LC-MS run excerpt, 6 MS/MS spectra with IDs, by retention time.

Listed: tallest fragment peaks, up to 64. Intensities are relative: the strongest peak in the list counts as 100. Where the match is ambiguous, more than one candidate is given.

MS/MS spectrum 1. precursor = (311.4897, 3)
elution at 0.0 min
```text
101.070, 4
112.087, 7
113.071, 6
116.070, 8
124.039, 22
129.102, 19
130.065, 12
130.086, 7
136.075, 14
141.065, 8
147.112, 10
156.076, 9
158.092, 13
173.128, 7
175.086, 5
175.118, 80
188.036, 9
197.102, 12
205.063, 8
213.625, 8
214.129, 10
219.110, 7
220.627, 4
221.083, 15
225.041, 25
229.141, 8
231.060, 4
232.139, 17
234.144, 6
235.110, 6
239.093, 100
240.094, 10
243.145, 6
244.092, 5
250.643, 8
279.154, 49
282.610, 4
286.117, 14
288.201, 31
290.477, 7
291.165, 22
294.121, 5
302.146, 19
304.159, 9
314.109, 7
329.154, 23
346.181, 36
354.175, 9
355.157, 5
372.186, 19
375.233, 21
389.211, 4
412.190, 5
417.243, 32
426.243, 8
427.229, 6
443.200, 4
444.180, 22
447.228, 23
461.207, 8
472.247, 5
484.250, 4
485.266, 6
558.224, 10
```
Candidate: GRDDNSIR [firm]
Error: +0.1 ppm | Matched intensity: 27%
Fragment ions: Imm-R-NH3 = 112.087, b3-H2O++ = 156.076, y1-NH3 = 158.092, y1 = 175.118, b2-NH3 = 197.102, b2 = 214.129, y2 = 288.201, b3 = 329.154, y3 = 375.233, b4 = 444.180, y4-NH3 = 472.247, b5 = 558.224

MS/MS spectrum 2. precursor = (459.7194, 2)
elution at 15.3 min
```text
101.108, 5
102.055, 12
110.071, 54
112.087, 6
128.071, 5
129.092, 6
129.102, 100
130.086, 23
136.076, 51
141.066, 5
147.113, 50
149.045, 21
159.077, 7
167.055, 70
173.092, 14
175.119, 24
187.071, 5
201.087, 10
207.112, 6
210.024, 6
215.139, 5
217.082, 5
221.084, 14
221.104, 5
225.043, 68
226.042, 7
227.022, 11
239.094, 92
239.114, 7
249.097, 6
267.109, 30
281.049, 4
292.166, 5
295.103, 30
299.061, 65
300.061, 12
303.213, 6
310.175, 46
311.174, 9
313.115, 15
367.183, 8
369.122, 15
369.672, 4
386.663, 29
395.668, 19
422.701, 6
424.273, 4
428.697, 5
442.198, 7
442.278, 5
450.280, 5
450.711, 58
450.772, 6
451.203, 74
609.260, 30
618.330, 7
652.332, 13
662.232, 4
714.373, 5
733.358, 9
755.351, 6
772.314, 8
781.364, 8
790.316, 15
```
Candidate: HEGGLDYK [good]
Error: -0.1 ppm | Matched intensity: 48%
Fragment ions: Imm-K = 101.108, Imm-E = 102.055, Imm-H = 110.071, y1-H2O = 129.102, y1-NH3 = 130.086, Imm-Y = 136.076, y1 = 147.113, a2 = 239.114, b2-H2O = 249.097, b2 = 267.109, y2-H2O = 292.166, y2 = 310.175, b7++ = 386.663, precursor-H2O++ = 450.711, precursor-NH3++ = 451.203, b6 = 609.260, y6 = 652.332, b7 = 772.314, y7 = 781.364

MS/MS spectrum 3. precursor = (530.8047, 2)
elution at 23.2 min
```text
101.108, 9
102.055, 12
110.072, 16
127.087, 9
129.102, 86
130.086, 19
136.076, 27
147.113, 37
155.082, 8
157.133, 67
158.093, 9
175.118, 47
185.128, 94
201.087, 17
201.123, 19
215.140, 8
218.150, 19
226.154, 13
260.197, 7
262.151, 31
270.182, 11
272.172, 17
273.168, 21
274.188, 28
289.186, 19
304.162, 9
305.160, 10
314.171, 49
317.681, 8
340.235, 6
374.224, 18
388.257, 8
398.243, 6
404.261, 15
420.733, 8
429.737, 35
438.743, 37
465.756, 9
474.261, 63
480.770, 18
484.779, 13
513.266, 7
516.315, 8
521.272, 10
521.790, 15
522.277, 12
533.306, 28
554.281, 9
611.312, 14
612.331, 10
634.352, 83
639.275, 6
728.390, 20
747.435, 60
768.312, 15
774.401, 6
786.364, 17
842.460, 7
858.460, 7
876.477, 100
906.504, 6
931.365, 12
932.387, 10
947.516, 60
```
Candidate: IAELTETKR [firm]
Error: +2.3 ppm | Matched intensity: 56% | Taxon: Marchantia polymorpha
Fragment ions: Imm-K = 101.108, Imm-E = 102.055, a2 = 157.133, y1-NH3 = 158.093, y1 = 175.118, b2 = 185.128, internal-AE = 201.087, internal-LT = 215.140, b3 = 314.171, y5++ = 317.681, y6++ = 374.224, y3 = 404.261, y7-H2O++ = 429.737, y7++ = 438.743, y8++ = 474.261, y4 = 533.306, y5 = 634.352, y6 = 747.435, y7-H2O = 858.460, y7 = 876.477, y8 = 947.516

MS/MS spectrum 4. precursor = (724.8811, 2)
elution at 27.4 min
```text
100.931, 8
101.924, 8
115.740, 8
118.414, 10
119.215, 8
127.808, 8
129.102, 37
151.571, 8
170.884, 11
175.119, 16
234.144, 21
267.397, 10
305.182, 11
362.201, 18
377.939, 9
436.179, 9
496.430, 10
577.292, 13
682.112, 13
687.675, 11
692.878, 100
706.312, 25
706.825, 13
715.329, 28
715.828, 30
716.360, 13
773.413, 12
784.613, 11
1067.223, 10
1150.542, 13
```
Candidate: KGINAQM(+15.99)ISQGASK [good]
Error: +1.6 ppm | Matched intensity: 47%
Fragment ions: y1-H2O = 129.102, y2 = 234.144, y3 = 305.182, y4 = 362.201, y6 = 577.292, precursor-CH4SO++ = 692.878, precursor-NH3++ = 716.360, y8-CH4SO = 773.413, y11 = 1150.542

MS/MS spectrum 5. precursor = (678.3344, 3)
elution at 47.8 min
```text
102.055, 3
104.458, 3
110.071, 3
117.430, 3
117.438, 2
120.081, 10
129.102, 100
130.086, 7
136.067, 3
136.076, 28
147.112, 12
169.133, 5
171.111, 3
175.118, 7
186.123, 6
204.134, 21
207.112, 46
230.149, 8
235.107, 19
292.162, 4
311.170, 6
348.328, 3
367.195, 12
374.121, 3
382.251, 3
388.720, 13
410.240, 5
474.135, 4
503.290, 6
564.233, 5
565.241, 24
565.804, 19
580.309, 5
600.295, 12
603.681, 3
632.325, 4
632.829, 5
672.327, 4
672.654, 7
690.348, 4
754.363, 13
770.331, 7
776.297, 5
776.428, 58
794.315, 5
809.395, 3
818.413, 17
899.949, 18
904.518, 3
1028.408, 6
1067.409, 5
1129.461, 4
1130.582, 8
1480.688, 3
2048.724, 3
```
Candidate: SFYKEDEETKPVNVYGK [firm]
Error: +1.2 ppm | Matched intensity: 83%
Fragment ions: Imm-E = 102.055, Imm-F = 120.081, y1-H2O = 129.102, y1-NH3 = 130.086, Imm-Y = 136.076, y1 = 147.112, y2-H2O = 186.123, y2 = 204.134, a2 = 207.112, internal-TK = 230.149, b2 = 235.107, internal-YK = 292.162, internal-PVN = 311.170, y3 = 367.195, internal-EDE = 374.121, y7++ = 388.720, internal-PVNV = 410.240, y9++ = 503.290, b9++ = 565.241, y5 = 580.309, y15+++ = 600.295, y11++ = 632.325, y11++ iso1 = 632.829, precursor-H2O+++ = 672.327, precursor-NH3+++ = 672.654, y13++ = 754.363, b6 = 770.331, y7 = 776.428, y14-H2O++ = 809.395, y14++ = 818.413, y15++ = 899.949, y8 = 904.518, b8 = 1028.408, b9 = 1129.461

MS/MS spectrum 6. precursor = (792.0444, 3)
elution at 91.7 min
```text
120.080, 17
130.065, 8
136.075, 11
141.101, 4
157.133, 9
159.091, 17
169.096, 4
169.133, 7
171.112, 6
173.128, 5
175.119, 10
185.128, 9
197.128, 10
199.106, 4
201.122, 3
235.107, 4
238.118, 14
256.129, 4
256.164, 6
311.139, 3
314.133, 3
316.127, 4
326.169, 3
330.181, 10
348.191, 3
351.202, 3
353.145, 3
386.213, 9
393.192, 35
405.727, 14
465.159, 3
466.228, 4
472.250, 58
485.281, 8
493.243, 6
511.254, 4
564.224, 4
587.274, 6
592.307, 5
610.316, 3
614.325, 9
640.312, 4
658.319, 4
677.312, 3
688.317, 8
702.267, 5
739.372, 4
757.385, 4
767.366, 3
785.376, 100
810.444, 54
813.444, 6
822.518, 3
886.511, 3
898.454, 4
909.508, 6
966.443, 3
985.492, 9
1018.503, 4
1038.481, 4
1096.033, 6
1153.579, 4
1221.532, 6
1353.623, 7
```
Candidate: FSLYFVGYEDPASIPTDPAER [firm]
Error: -2.2 ppm | Matched intensity: 61%
Fragment ions: Imm-F = 120.080, Imm-Y = 136.075, internal-PA-CO = 141.101, internal-PA = 169.096, internal-PT-CO = 171.112, internal-SL-CO = 173.128, y1 = 175.119, internal-PT = 199.106, internal-SL = 201.122, b2 = 235.107, internal-PAS-H2O = 238.118, internal-PAS = 256.129, internal-YF = 311.139, internal-PTD = 314.133, b3-H2O = 330.181, b3 = 348.191, y7++ = 393.192, internal-GYED = 465.159, y4 = 472.250, y9++ = 493.243, b4 = 511.254, y5 = 587.274, b5-H2O = 640.312, b5 = 658.319, y6 = 688.317, b6-H2O = 739.372, b6 = 757.385, y7-H2O = 767.366, y7 = 785.376, y8 = 898.454, y9 = 985.492, y11 = 1153.579, b10 = 1221.532

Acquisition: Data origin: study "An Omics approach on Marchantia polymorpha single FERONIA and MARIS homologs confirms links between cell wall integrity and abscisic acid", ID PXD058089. The sample is from Marchantia polymorpha. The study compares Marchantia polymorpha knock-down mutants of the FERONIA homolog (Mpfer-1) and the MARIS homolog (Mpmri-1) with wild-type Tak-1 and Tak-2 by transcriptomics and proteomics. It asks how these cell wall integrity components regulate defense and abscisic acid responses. The sample: run type: fraction series; material: thallus with rhizoids; pooled conditions: Tak-1, Tak-2, Mpfer-1, Mpmri-1; extract: strong cation exchange fractionation; fraction: SCX fraction 8. Digestion protease: trypsin. MS/MS on Q Exactive Plus, fragmentation by HCD.